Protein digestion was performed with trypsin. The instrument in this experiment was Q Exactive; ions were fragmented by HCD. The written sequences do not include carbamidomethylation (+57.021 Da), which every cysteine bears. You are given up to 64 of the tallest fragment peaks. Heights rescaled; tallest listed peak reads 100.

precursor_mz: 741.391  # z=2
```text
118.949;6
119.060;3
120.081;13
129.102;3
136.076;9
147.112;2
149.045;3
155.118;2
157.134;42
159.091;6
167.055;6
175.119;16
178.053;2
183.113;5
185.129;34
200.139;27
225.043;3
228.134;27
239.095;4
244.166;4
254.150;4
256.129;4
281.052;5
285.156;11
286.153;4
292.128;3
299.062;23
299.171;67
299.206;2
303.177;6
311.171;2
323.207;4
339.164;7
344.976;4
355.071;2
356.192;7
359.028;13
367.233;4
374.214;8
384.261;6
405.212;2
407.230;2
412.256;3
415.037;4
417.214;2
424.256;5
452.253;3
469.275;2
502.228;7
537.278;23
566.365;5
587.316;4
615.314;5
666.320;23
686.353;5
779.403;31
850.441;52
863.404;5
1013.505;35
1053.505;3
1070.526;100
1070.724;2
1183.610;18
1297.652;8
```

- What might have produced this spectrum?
  ALNLGYALEYAQR
ID confidence: very high

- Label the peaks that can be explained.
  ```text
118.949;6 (unknown)
119.060;3 (unknown)
120.081;13 (unknown)
129.102;3 (unknown)
136.076;9 (Imm-Y)
147.112;2 (unknown)
149.045;3 (unknown)
155.118;2 (unknown)
157.134;42 (a2)
159.091;6 (unknown)
167.055;6 (unknown)
175.119;16 (y1)
178.053;2 (unknown)
183.113;5 (unknown)
185.129;34 (b2)
200.139;27 (LN-CO internal)
225.043;3 (unknown)
228.134;27 (LN internal)
239.095;4 (unknown)
244.166;4 (unknown)
254.150;4 (unknown)
256.129;4 (unknown)
281.052;5 (unknown)
285.156;11 (NLG internal)
286.153;4 (y2-NH3)
292.128;3 (GYA internal)
299.062;23 (unknown)
299.171;67 (b3)
299.206;2 (unknown)
303.177;6 (y2)
311.171;2 (unknown)
323.207;4 (unknown)
339.164;7 (unknown)
344.976;4 (unknown)
355.071;2 (unknown)
356.192;7 (unknown)
359.028;13 (unknown)
367.233;4 (unknown)
374.214;8 (y3)
384.261;6 (a4)
405.212;2 (LGYA internal)
407.230;2 (unknown)
412.256;3 (b4)
415.037;4 (unknown)
417.214;2 (y7-NH3++)
424.256;5 (unknown)
452.253;3 (b5-NH3)
469.275;2 (b5)
502.228;7 (unknown)
537.278;23 (y4)
566.365;5 (unknown)
587.316;4 (unknown)
615.314;5 (b6-NH3)
666.320;23 (y5)
686.353;5 (b7-NH3)
779.403;31 (y6)
850.441;52 (y7)
863.404;5 (unknown)
1013.505;35 (y8)
1053.505;3 (y9-NH3)
1070.526;100 (y9)
1070.724;2 (unknown)
1183.610;18 (y10)
1297.652;8 (y11)
```

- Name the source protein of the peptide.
  Collagen type VI alpha 3 chain (COL6A3, A0ABI7X184), residues 707 to 719.

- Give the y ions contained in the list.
  y1, y2, y3, y4, y5, y6, y7, y8, y9, y10 and y11.